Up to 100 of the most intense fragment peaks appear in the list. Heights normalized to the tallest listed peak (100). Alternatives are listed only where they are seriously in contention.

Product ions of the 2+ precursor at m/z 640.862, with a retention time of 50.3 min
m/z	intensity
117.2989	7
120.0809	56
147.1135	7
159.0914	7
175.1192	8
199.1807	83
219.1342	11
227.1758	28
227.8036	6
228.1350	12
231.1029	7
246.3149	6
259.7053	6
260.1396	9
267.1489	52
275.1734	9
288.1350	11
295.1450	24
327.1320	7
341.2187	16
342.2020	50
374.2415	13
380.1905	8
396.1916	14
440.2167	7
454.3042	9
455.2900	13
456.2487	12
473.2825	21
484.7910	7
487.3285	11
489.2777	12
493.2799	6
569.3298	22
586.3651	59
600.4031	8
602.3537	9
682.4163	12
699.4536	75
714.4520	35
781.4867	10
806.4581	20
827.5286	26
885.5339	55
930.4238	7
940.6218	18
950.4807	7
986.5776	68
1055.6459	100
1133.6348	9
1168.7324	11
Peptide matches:
- FFTWILNIAR - 99%
Elemental formula: C64H93N15O13 | Matched intensity: 61% | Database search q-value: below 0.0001 | Protein's organism: Cellulophaga lytica | Neutral mass: 1279.709 Da
Annotated peaks:
- y1, 175.12
- y4, 473.28
- y5, 586.37
- y6, 699.45
- y7, 885.53
- y8, 986.58
- y9, 1133.63
- b2, 295.15
- b3, 396.19
- y4-NH3, 456.25
- y5-NH3, 569.33
- y6-NH3, 682.42
- y8-H2O^2+, 484.79
- a2, 267.15
- internal IL-CO, 199.18
- internal IL, 227.18
- internal LN, 228.14
- internal TW-CO, 260.14
- internal TW, 288.14
- internal ILN, 341.22
- internal ILNI, 454.30
- imm(F), 120.08
- imm(W), 159.09

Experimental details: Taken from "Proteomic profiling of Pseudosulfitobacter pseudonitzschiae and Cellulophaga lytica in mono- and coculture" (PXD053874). Species in the dataset: Cellulophaga lytica and Pseudosulfitobacter pseudonitzschiae. The sample: material: cells from agar colonies; medium: RMAR agar (1.2% agar). Digestion of the proteins employed trypsin. These are HCD spectra acquired on Orbitrap Exploris 480.